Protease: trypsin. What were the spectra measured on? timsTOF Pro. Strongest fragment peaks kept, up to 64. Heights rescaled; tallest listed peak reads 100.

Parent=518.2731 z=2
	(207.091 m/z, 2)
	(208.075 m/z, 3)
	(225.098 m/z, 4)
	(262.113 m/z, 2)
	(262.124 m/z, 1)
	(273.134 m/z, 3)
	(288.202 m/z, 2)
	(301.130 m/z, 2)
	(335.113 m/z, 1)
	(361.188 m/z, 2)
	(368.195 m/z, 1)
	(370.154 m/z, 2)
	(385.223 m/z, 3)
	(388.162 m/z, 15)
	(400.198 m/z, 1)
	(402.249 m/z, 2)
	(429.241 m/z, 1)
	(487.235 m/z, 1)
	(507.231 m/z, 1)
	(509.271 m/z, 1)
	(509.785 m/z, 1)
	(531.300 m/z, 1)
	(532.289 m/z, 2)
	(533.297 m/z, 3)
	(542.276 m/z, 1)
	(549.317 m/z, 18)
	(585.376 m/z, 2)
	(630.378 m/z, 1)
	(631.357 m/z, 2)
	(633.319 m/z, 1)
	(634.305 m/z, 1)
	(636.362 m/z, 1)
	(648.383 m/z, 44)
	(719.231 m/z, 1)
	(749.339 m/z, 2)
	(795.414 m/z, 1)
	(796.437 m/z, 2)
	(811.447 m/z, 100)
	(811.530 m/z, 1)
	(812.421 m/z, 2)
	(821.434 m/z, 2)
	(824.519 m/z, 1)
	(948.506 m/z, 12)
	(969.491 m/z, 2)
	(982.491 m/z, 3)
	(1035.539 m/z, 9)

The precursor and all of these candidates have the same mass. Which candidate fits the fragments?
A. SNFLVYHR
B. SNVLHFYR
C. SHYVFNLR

Candidate C.

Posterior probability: 0.99
Assigned peaks:
* 288.202 = y2
* 402.249 = y3
* 549.317 = y4
* 648.383 = y5
* 811.447 = y6
* 948.506 = y7
* 225.098 = b2
* 388.162 = b3
* 487.235 = b4
* 634.305 = b5
* 385.223 = y3-NH3
* 531.300 = y4-H2O
* 532.289 = y4-NH3
* 631.357 = y5-NH3
* 207.091 = b2-H2O
* 370.154 = b3-H2O
* 509.271 = p-H2O(2+)
* 1035.539 = p
* 273.134 = internal-HY-CO
* 301.130 = internal-HY
* 361.188 = internal-VFN
* 400.198 = internal-HYV